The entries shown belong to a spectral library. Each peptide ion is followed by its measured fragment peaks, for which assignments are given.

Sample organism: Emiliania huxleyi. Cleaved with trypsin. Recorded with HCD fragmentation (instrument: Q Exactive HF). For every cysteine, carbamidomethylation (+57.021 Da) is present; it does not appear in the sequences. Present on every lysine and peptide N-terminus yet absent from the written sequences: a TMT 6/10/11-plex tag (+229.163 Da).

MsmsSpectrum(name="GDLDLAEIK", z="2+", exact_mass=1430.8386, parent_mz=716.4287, x=[100.104, 110.072, 120.081, 136.076, 173.150, 175.119, 175.156, 176.160, 186.153, 188.160, 215.139, 219.147, 229.167, 230.170, 247.197, 248.181, 251.139, 259.197, 287.192, 303.556, 305.203, 315.260, 316.219, 330.234, 343.255, 344.213, 358.229, 359.213, 376.276, 401.216, 402.219, 429.303, 456.340, 457.297, 487.308, 489.360, 514.319, 515.303, 556.367, 558.345, 576.391, 600.392, 618.403, 627.403, 630.330, 675.461, 689.439, 742.361, 743.415, 756.445, 758.390, 786.454, 802.524, 814.452, 875.541, 915.498, 917.552, 943.494, 943.546, 1056.577, 1256.711, 1274.716, 1276.730, 1409.247], relInt=[32, 80, 39, 39, 88, 39, 18, 63, 94, 109, 66, 17, 17, 999, 28, 49, 18, 40, 79, 16, 16, 38, 42, 101, 69, 138, 44, 30, 493, 18, 501, 64, 23, 146, 32, 299, 30, 89, 65, 52, 34, 42, 112, 42, 754, 18, 78, 17, 126, 16, 89, 16, 96, 120, 18, 31, 15, 212, 16, 50, 17, 28, 32, 50], ann=["", "", "", "", "", "", "", "", "", "", "", "", "", "intact tag", "", "", "", "a1", "b1", "", "", "", "", "", "", "", "", "", "y1", "", "b2", "", "", "", "a3", "y2", "", "b3", "", "", "", "y3-H2O", "y3", "", "b4", "", "y4", "", "b5", "", "", "a6", "y5", "b6", "", "a7", "y6", "b7", "", "b8", "", "", "", ""])
Confidence: firm

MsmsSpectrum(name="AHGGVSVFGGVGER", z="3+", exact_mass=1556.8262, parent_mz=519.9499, x=[110.072, 115.087, 116.071, 120.081, 133.086, 136.076, 145.086, 158.093, 159.113, 169.097, 173.150, 175.119, 176.160, 186.153, 187.108, 188.160, 205.640, 216.051, 219.637, 229.130, 229.167, 230.170, 234.150, 247.197, 248.148, 248.181, 262.119, 273.213, 276.659, 287.192, 301.208, 301.244, 312.195, 317.203, 326.193, 329.239, 331.218, 343.255, 344.157, 359.213, 360.703, 361.184, 369.709, 376.276, 400.276, 402.256, 410.272, 430.250, 438.267, 443.769, 447.313, 449.318, 487.817, 495.288, 501.324, 517.273, 548.325, 552.310, 572.361, 574.295, 720.399, 721.364, 729.398, 730.403], relInt=[339, 40, 45, 263, 60, 67, 38, 114, 87, 47, 93, 334, 64, 66, 39, 74, 196, 58, 274, 85, 36, 999, 71, 50, 290, 271, 40, 74, 403, 38, 145, 51, 297, 41, 63, 51, 54, 51, 41, 71, 422, 36, 62, 318, 40, 42, 48, 49, 113, 37, 94, 55, 39, 58, 56, 40, 42, 163, 56, 175, 40, 93, 41, 48], ann=["imm. H", "", "", "imm. F", "", "", "", "y1-NH3", "VS-CO internal", "VS-H2O internal", "", "y1", "", "", "VS internal", "", "", "", "b2++", "", "", "intact tag", "", "", "b3++", "", "FGG internal", "a1", "b4++", "", "b1", "", "", "", "b5++", "", "", "", "y3-NH3", "", "b6-H2O++", "y3", "b6++", "", "", "", "a2", "", "b2", "", "", "", "", "b3", "", "y5", "", "b4", "", "y6", "b6-H2O", "y7", "", ""])
Confidence: firm

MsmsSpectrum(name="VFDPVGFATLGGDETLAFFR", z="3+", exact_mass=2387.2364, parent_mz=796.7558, x=[103.055, 120.081, 136.076, 155.082, 158.093, 159.092, 166.087, 169.134, 173.092, 175.119, 177.103, 183.150, 185.092, 187.144, 190.098, 191.118, 197.129, 198.076, 205.098, 213.087, 215.139, 217.134, 219.113, 230.171, 240.171, 245.077, 248.181, 254.150, 263.140, 267.149, 276.134, 301.244, 302.150, 305.161, 321.695, 322.188, 328.115, 329.239, 344.697, 359.172, 376.276, 380.234, 394.231, 422.742, 458.281, 469.256, 476.308, 540.294, 571.366, 590.332, 591.335, 600.407, 653.378, 684.450, 688.387, 697.482, 754.426, 759.462, 787.456, 844.477, 883.469, 991.546, 1055.513, 1112.538], relInt=[69, 999, 64, 35, 35, 34, 34, 60, 41, 133, 198, 19, 20, 82, 30, 34, 58, 21, 77, 23, 35, 32, 26, 176, 27, 23, 25, 22, 19, 19, 25, 57, 53, 39, 23, 88, 37, 90, 86, 32, 89, 25, 39, 47, 37, 66, 63, 67, 103, 19, 478, 19, 29, 50, 112, 23, 20, 30, 95, 320, 29, 33, 22, 46], ann=["", "imm. F", "", "AT-H2O internal", "y1-NH3", "", "", "PV-CO internal", "AT internal", "y1", "GF-CO internal", "", "DP-CO internal", "TL-CO internal", "", "FA-CO internal", "PV internal", "", "GF internal", "DP internal", "TL internal", "", "FA internal", "intact tag", "", "DE internal", "", "PVG internal", "", "", "GFA internal", "a1", "", "y2-NH3", "", "y2", "", "b1", "", "", "", "", "", "", "", "y3", "b2", "y4", "", "", "b3", "", "y5", "", "b4", "", "y6", "a5", "b5", "b6", "y7", "b7", "y9", "y10"])
Confidence: firm

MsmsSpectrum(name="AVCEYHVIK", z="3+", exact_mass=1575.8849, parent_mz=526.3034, x=[102.055, 110.072, 119.050, 133.043, 136.076, 164.119, 166.061, 173.150, 175.119, 176.160, 186.153, 188.160, 199.072, 209.140, 219.147, 222.157, 228.114, 229.167, 230.170, 237.135, 248.181, 273.135, 273.213, 284.103, 287.192, 290.081, 301.130, 301.207, 332.231, 359.249, 363.248, 372.281, 375.273, 376.276, 388.240, 400.198, 400.276, 416.234, 417.303, 469.297, 481.243, 488.356, 489.360, 495.240, 523.345, 529.319, 532.312, 560.307, 563.303, 588.429, 598.341, 648.392, 652.388, 661.355, 676.387, 688.346, 689.349, 725.488, 751.454, 824.418, 852.413, 893.529, 894.528, 897.538], relInt=[26, 999, 30, 27, 359, 26, 22, 47, 24, 33, 38, 63, 24, 121, 34, 19, 23, 37, 687, 59, 41, 59, 132, 22, 20, 20, 89, 282, 19, 20, 19, 73, 18, 554, 24, 21, 295, 47, 36, 70, 28, 19, 508, 51, 80, 76, 41, 180, 53, 208, 44, 22, 30, 117, 34, 22, 357, 30, 22, 105, 178, 34, 86, 79], ann=["imm. E", "imm. H", "", "imm. C(cam)", "imm. Y", "", "", "", "", "", "", "", "", "HV-CO internal", "", "", "", "", "intact tag", "HV internal", "", "YH-CO internal", "a1", "", "", "CE internal", "YH internal", "b1", "", "y1-NH3", "y4++", "a2", "", "y1", "", "YHV internal", "b2", "", "", "", "", "", "y2", "b6++", "", "", "a3", "b3", "", "y3", "", "", "", "a4", "", "", "b4", "y4", "", "a5", "b5", "", "", ""])
Confidence: firm

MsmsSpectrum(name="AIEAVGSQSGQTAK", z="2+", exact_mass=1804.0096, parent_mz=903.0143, x=[136.076, 136.978, 173.150, 175.119, 176.160, 186.153, 188.160, 229.167, 230.170, 243.134, 248.181, 273.121, 273.213, 301.207, 303.545, 376.276, 386.297, 393.233, 412.704, 414.292, 443.853, 447.313, 457.679, 473.330, 475.814, 515.340, 543.334, 548.361, 564.299, 586.377, 614.371, 635.335, 676.419, 685.445, 692.451, 713.440, 733.440, 744.888, 770.461, 792.922, 793.404, 793.901, 813.931, 814.426, 820.474, 822.535, 822.939, 839.483, 843.689, 894.498, 948.531, 967.539, 970.190, 971.449, 985.555, 1039.005, 1092.586, 1262.689, 1289.846, 1311.021, 1402.895, 1413.989, 1596.443, 1782.207], relInt=[27, 13, 58, 78, 56, 75, 56, 28, 999, 14, 27, 13, 248, 625, 35, 358, 129, 19, 13, 290, 14, 143, 14, 17, 13, 111, 536, 85, 14, 45, 418, 25, 19, 22, 13, 132, 62, 72, 48, 67, 14, 16, 21, 49, 18, 18, 382, 15, 13, 14, 18, 27, 16, 13, 15, 14, 112, 16, 15, 15, 15, 103, 18, 14], ann=["", "", "", "", "", "", "", "", "intact tag", "IE internal", "", "GSQ internal", "a1", "b1", "", "y1", "a2", "", "", "b2", "", "y2", "", "", "", "a3", "b3", "y3", "", "a4", "b4", "", "y4", "a5", "", "b5", "y5", "", "b6", "", "", "", "", "", "y6", "", "", "b7-H2O", "", "prec-NH3++", "y7", "b8-H2O", "", "", "b8", "", "y9", "y11", "", "", "", "", "", ""])
Confidence: firm

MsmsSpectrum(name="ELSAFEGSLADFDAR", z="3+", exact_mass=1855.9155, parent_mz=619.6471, x=[102.055, 103.055, 114.067, 116.071, 120.081, 136.076, 141.066, 155.118, 157.109, 157.134, 158.093, 159.077, 159.092, 169.061, 173.129, 175.119, 186.124, 187.072, 187.108, 191.118, 201.124, 211.119, 212.140, 229.130, 229.155, 230.170, 235.108, 238.082, 240.134, 246.156, 248.181, 249.124, 256.093, 263.103, 277.118, 292.684, 301.207, 323.172, 331.218, 334.140, 344.157, 359.213, 361.183, 376.276, 378.130, 444.302, 472.297, 508.252, 531.334, 541.319, 559.329, 584.360, 602.372, 612.356, 623.279, 630.366, 694.316, 749.440, 777.435, 807.400, 906.477, 951.453, 963.500, 1032.521], relInt=[115, 52, 33, 22, 999, 28, 28, 34, 22, 39, 72, 27, 31, 115, 79, 179, 17, 42, 21, 26, 24, 18, 38, 72, 21, 185, 40, 48, 29, 880, 41, 36, 28, 41, 106, 22, 21, 28, 43, 27, 19, 156, 30, 56, 22, 30, 120, 128, 27, 134, 266, 25, 67, 128, 96, 480, 124, 35, 118, 20, 34, 25, 17, 47], ann=["imm. E", "", "", "", "imm. F", "", "SA-H2O internal", "", "y1-H2O", "", "y1-NH3", "SA internal", "", "EG-H2O internal", "LS-CO internal", "y1", "", "EG internal", "", "", "LS internal", "", "", "y2-NH3", "", "intact tag", "DF-CO internal", "", "", "y2", "", "FE-CO internal", "", "DF internal", "FE internal", "", "", "", "a1", "FEG internal", "y3-NH3", "b1", "y3", "", "DFD internal", "a2", "b2", "y4", "a3", "b3-H2O", "b3", "", "a4", "b4-H2O", "y5", "b4", "y6", "a5", "b5", "y7", "b6", "y9", "b7", "b8-H2O"])
Confidence: firm